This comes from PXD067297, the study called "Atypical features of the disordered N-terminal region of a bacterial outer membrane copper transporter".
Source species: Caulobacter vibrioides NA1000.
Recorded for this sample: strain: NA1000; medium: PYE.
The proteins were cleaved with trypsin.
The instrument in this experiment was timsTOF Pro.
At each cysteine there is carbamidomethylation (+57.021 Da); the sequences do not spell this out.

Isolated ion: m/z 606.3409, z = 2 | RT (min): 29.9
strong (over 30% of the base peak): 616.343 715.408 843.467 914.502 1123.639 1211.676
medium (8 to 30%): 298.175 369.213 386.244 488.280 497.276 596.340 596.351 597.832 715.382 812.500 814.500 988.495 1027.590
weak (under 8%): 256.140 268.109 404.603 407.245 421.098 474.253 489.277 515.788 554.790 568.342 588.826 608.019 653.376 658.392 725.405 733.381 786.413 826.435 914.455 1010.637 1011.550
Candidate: SPIAQVGAAELR, firm
Theoretical neutral mass: 1210.6670 Da
Precursor error: +0.2 ppm
Explained intensity: 70%
Bonds covered: 6 of 11
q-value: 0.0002
Neutral mass: 1210.667 Da
Fragment matches:
- b3, 298.175
- b4, 369.213
- y4, 488.280
- b5, 497.276
- a6, 568.342
- b6, 596.340
- prec-NH3^2, 597.832
- y6, 616.343
- y7, 715.408
- y8-NH3, 826.435
- y8, 843.467
- y9, 914.502
- y10, 1027.590
- prec, 1211.676